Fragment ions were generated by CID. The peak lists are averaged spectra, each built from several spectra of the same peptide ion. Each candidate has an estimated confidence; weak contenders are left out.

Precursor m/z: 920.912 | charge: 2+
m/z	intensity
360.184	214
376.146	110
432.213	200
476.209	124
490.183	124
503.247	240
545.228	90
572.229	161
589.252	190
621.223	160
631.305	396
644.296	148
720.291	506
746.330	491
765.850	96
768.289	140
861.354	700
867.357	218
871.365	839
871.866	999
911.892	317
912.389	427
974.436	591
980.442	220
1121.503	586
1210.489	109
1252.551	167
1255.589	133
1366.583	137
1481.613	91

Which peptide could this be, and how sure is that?
#1 VPYDNMFLDDQAQER - very high

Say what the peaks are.
ion	m/z
y3	432.213
y4	503.247
y5	631.305
y6	746.330
y7	861.354
y8	974.436
y9	1121.503
y10	1252.551
y11	1366.583
y12	1481.613
y14++	871.365
b3	360.184
b5	589.252
b6	720.291
b7	867.357
b8	980.442
b10	1210.489
b5-NH3	572.229
precursor-H2O++	911.892
precursor-NH3++	912.389
internal PYD	376.146
internal PYDN	490.183
internal PYDNM	621.223
internal PYDNMF	768.289
y14++ isotope	871.866

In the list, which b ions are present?
b3, b5, b6, b7, b8 and b10.

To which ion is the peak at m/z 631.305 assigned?
Identity of m/z 631.305: y5 - the last 5 residues (QAQER), charge 1+.

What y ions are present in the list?
y3, y4, y5, y6, y7, y8, y9, y10, y11, y12 and y14.